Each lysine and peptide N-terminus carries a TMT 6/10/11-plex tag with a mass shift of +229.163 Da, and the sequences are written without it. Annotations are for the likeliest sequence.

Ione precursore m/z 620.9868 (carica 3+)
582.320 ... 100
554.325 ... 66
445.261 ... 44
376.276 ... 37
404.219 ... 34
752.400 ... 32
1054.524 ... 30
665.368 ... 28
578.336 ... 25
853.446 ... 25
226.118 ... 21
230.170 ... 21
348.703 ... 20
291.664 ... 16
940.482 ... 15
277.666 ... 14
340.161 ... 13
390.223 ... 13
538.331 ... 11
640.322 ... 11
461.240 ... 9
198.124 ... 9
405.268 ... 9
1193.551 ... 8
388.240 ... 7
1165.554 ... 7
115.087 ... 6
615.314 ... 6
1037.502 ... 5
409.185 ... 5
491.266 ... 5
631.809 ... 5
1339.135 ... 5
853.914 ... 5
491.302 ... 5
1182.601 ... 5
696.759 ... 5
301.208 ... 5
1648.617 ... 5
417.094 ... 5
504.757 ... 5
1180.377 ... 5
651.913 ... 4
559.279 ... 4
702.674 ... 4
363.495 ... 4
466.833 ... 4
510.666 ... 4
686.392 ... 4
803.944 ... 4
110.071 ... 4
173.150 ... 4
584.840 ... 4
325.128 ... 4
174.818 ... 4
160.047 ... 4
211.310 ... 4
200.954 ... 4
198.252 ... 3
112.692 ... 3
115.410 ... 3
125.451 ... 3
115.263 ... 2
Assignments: [(376.276, "y1 +K"), (491.302, "y2 +D"), (578.336, "y3 +S"), (665.368, "y4 +S"), (752.400, "y5 +S"), (853.446, "y6 +T"), (940.482, "y7 +S"), (1054.524, "y8 +N"), (640.322, "y10++ +PQ"), (301.208, "b1 +A"), (388.240, "b2 +S"), (445.261, "b3 +G"), (582.320, "b4 +H"), (291.664, "b4++"), (404.219, "b6++ +PQ"), (461.240, "b7++ +N"), (504.757, "b8++ +S"), (1037.502, "y8-NH3"), (1165.554, "y9-NH3"), (631.809, "y10-NH3++"), (554.325, "a4"), (615.314, "prec-NH3+++"), (198.124, "PQ-CO internal"), (226.118, "PQ internal"), (340.161, "PQN internal"), (110.071, "Imm-H"), (230.170, "cleaved tag")]
Possible identities:
- ASGHPQNSTSSSDK, probability 99%
Precursor error: +0.4 ppm | Matched intensity: 74% | Bonds covered: 12 of 13 | Protein: ADP-ribosylation factor GTPase-activating protein 1 (ARFGAP1, A0A8C0N5Y6) | Location: 230-243 | Species: Canis lupus | Observed mass: 1859.939 Da | Order taken from the database: P5-Q6

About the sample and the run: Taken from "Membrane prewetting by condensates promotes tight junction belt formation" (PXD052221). Taxon: Canis lupus familiaris. Conditions of this sample: strain: MDCK-II. Digestion enzyme: trypsin. The peptides were measured on Orbitrap Fusion Lumos.